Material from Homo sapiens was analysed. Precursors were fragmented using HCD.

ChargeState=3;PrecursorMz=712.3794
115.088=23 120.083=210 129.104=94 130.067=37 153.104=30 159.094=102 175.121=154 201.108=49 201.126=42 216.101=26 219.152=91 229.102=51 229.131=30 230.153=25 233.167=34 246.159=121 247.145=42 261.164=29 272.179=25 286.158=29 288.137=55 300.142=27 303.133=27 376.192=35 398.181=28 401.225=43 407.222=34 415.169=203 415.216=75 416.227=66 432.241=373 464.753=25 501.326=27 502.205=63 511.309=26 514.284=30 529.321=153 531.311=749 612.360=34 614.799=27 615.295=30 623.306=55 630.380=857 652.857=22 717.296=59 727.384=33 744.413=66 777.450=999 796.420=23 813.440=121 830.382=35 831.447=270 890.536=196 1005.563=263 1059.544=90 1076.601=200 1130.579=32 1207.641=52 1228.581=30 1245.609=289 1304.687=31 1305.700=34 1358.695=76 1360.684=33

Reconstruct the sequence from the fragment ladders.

Since the precursor at m/z 712.3794 has charge 3+, its neutral mass is 2134.116 Da.

y ladder from the C-terminus, baseline water + proton = 19.018:
y1 175.121: +156.103 = R
y2 246.159: +71.038 = A
y3 432.241: +186.082 = W
y4 531.311: +99.070 = V
y5 630.380: +99.069 = V
y6 777.450: +147.070 = F
y7 890.536: +113.086 = L/I
y8 1005.563: +115.027 = D
y9 1076.601: +71.038 = A
y10 1207.641: +131.040 = M
y11 1304.687: +97.046 = P
Spacing between the final y ion and MH+: 830.44 = a gap (residues unknown)

b ions: N-terminus first, starting mass one proton (1.007):
b2 230.153: +229.146 = possibly K + T (order not shown)
b4 529.321: +299.168 = possibly L/I + W (order not shown)
b6 744.413: +215.092 = possibly N + T, or Q + S (order not shown)
b7 831.447: +87.034 = S
b9 1059.544: +228.097 = possibly D + L/I, or E + V, or M + P, or N + N (order not shown)
b10 1130.579: +71.035 = A
b11 1245.609: +115.030 = D
b12 1358.695: +113.086 = L/I

From these steps alone: <229.146><299.168><215.092>SPMADLFVVWAR. L is written for L/I.

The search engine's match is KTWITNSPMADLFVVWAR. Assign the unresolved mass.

229.146 Da is KT, whose residues add up to 229.143.
299.168 Da is WI, whose residues add up to 299.163.
215.092 Da is TN, whose residues add up to 215.091.
Peptide mass: 2134.103 Da (calculated).

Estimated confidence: secure, 99%
Fragment matches:
immonium F	120.083
immonium W	159.094
y1+	175.121
int PM-CO	201.108
int TN	216.101
int FV-CO	219.152
int PM	229.102
y2-NH3+	229.131
b2+	230.153
int LF-CO	233.167
y2+	246.159
int FV	247.145
int LF	261.164
int VW	286.158
int TW	288.137
int PMA	300.142
int TNS	303.133
int DLF	376.192
int TWI	401.225
b7-H2O++	407.222
int PMAD	415.169
y3-NH3+	415.216
y3+	432.241
b8++	464.753
a4+	501.326
b4-H2O+	511.309
y4-NH3+	514.284
b4+	529.321
y4+	531.311
b5-H2O+	612.360
b11-NH3++	614.799
b11-NH3++ M+1	615.295
b11++	623.306
y5+	630.380
y11++	652.857
b6-NH3+	727.384
b6+	744.413
y6+	777.450
b7-H2O+	813.440
b7+	831.447
y7+	890.536
y8+	1005.563
b9+	1059.544
y9+	1076.601
b10+	1130.579
y10+	1207.641
b11-NH3+	1228.581
b11+	1245.609
y11+	1304.687
y11+ M+1	1305.700
b12+	1358.695